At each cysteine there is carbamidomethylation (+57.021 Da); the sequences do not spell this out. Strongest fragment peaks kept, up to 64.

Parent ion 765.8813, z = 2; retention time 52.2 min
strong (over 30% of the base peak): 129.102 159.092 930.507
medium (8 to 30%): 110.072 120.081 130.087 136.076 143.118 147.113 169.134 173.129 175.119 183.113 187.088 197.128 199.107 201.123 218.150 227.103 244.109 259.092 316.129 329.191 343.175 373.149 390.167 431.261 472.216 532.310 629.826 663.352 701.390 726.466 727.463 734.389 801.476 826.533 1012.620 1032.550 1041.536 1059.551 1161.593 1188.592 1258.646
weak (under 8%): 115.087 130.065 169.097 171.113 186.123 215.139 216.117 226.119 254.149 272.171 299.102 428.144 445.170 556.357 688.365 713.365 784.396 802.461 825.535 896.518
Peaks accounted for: 147.113 (y1); 218.150 (y2); 431.261 (y5); 532.310 (y6); 663.352 (y7); 734.389 (y8); 930.507 (y10); 1059.551 (y11); 1188.592 (y12); 343.175 (b3); 472.216 (b4); 130.087 (y1-NH3); 201.123 (y2-NH3); 1041.536 (y11-H2O); 129.102 (a2); 143.118 (internal VA-CO); 169.134 (internal PV-CO); 171.113 (internal VA); 197.128 (internal PV); 199.107 (internal EP-CO); 227.103 (internal EP); 244.109 (internal GW); 259.092 (internal EE); 316.129 (internal WE); 373.149 (internal GWE); 445.170 (internal WEE); 159.092 (imm W)
Match: VGWEEPVAMTGGVAK
P(correct): 0.99
Calculated monoisotopic mass: 1529.7548 Da
Precursor error: -4.4 ppm
Matched intensity: 57%
Measured neutral mass: 1529.748 Da
Further peaks fit a co-eluting peptide: GAPEYWVAVVKPGR (2+), giving 175.119 (y1); 226.119 (b3); 329.191 (y3); 556.357 (y5); 726.466 (y7); 825.535 (y8)

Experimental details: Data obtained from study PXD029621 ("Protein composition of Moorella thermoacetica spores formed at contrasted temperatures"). This sample is of Moorella thermoacetica ATCC 39073 origin. Spores lysed by bead beating, proteins given a short SDS-PAGE migration and in-gel trypsin digestion; nanoLC C18 75-min gradient on a Q Exactive Plus, data-dependent HCD, label-free spectral counting. The sample: strain: ATCC 39073; material: spores; treatment: sporulation at 55 °C; medium: meat liver agar; extract: total spore protein extract. Proteolysis was carried out with trypsin. The instrument in this experiment was Exactive Plus; ions were fragmented by HCD.